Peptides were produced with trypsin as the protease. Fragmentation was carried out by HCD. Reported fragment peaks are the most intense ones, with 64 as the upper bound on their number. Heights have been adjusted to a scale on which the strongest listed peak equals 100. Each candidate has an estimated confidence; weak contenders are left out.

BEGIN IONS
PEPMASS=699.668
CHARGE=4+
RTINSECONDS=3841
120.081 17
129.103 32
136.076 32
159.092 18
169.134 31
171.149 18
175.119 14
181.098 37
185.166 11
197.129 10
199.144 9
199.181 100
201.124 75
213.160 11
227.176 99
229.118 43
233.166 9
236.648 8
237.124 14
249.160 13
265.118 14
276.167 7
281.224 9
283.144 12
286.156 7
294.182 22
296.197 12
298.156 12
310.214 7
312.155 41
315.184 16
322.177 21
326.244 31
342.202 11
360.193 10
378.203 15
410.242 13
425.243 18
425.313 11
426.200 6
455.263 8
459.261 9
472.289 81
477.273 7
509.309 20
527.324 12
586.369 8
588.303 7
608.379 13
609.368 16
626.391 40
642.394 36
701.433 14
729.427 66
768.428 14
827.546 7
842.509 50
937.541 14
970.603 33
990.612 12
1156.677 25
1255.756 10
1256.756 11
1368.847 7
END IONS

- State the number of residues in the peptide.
  25 residues long.

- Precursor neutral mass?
  2794.643 Da; that is (m/z − 1.00728) times 4.

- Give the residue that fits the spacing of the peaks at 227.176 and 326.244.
  The gap amounts to 99.068; the matching residue is valine (V) at residue mass 99.068.

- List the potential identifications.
  ILVVSNPVDILTYIVWKISGLPVTR, probability 99%

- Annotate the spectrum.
  imm. Y = 136.08; imm. W = 159.09; int(PV-CO) = 169.13; int(VV-CO) = 171.15; y1 = 175.12; int(LV-CO) = 185.17; int(PV) = 197.13; int(VV) = 199.14; a2 = 199.18; int(IS) = 201.12; int(LV) = 213.16; b2 = 227.18; int(DI) = 229.12; y4²⁺ = 236.65; int(TY-CO) = 237.12; int(TY) = 265.12; y2 = 276.17; int(VW) = 286.16; int(LPV) = 310.21; int(PVD) = 312.16; int(WK) = 315.18; b3 = 326.24; int(DIL) = 342.20; int(LTY-H2O) = 360.19; int(LTY) = 378.20; int(PVDI) = 425.24; b4 = 425.31; int(NPVD) = 426.20; y4-NH3 = 455.26; y4 = 472.29; int(TYIV) = 477.27; b6-H2O = 608.38; b6-NH3 = 609.37; b6 = 626.39; y6 = 642.39; y7 = 729.43; y8 = 842.51; b9 = 937.54; y9 = 970.60; y10 = 1156.68; y11 = 1255.76; y11 isotope = 1256.76; y12 = 1368.85

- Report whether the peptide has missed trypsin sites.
  The missed-cleavage count is 1, with no cut after K17.

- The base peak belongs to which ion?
  At m/z 199.181: a2, corresponding to the first 2 residues (IL), charge 1+, minus CO.